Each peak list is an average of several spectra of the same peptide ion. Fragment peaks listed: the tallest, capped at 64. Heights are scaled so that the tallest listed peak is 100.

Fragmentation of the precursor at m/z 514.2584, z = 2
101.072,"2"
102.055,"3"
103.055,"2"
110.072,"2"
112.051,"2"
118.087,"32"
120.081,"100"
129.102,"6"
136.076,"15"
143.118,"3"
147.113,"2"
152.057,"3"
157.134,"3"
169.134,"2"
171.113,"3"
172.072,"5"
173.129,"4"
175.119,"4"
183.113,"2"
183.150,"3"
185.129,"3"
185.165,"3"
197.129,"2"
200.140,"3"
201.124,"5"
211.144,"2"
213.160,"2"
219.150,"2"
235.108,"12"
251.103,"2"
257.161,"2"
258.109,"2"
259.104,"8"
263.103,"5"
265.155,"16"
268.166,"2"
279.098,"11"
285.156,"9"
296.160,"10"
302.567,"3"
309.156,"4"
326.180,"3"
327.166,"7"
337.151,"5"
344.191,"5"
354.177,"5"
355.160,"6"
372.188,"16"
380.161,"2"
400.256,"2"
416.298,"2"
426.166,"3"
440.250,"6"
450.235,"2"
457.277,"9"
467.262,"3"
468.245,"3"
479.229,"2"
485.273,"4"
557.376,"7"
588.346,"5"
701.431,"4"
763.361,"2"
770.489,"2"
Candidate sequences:
1. LSNGIYDFV: confident
Mods: none; Calculated monoisotopic mass: 1026.5022 Da; Matched intensity: 70%; Backbone bonds with an ion: 5 of 8; Stretches of unproven order: L1-S2, N3-G4, Y6-D7
Ions assigned:
101.072,"2" [?]
102.055,"3" [?]
103.055,"2" [?]
110.072,"2" [?]
112.051,"2" [?]
118.087,"32" [y1]
120.081,"100" [Imm-F]
129.102,"6" [?]
136.076,"15" [Imm-Y]
143.118,"3" [GI-CO internal]
147.113,"2" [?]
152.057,"3" [?]
157.134,"3" [?]
169.134,"2" [?]
171.113,"3" [GI internal]
172.072,"5" [NG internal]
173.129,"4" [a2]
175.119,"4" [?]
183.113,"2" [b2-H2O]
183.150,"3" [?]
185.129,"3" [?]
185.165,"3" [?]
197.129,"2" [?]
200.140,"3" [?]
201.124,"5" [b2]
211.144,"2" [?]
213.160,"2" [?]
219.150,"2" [?]
235.108,"12" [DF-CO internal]
251.103,"2" [YD-CO internal]
257.161,"2" [?]
258.109,"2" [?]
259.104,"8" [SNG internal]
263.103,"5" [DF internal]
265.155,"16" [y2]
268.166,"2" [?]
279.098,"11" [YD internal]
285.156,"9" [NGI internal]
296.160,"10" [?]
302.567,"3" [?]
309.156,"4" [?]
326.180,"3" [?]
327.166,"7" [?]
337.151,"5" [?]
344.191,"5" [a4]
354.177,"5" [b4-H2O]
355.160,"6" [b4-NH3]
372.188,"16" [b4]
380.161,"2" [?]
400.256,"2" [?]
416.298,"2" [?]
426.166,"3" [YDF internal]
440.250,"6" [?]
450.235,"2" [?]
457.277,"9" [a5]
467.262,"3" [b5-H2O]
468.245,"3" [b5-NH3]
479.229,"2" [?]
485.273,"4" [b5]
557.376,"7" [?]
588.346,"5" [?]
701.431,"4" [?]
763.361,"2" [b7]
770.489,"2" [?]

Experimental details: The sample originates from Escherichia coli. Precursors were fragmented using HCD.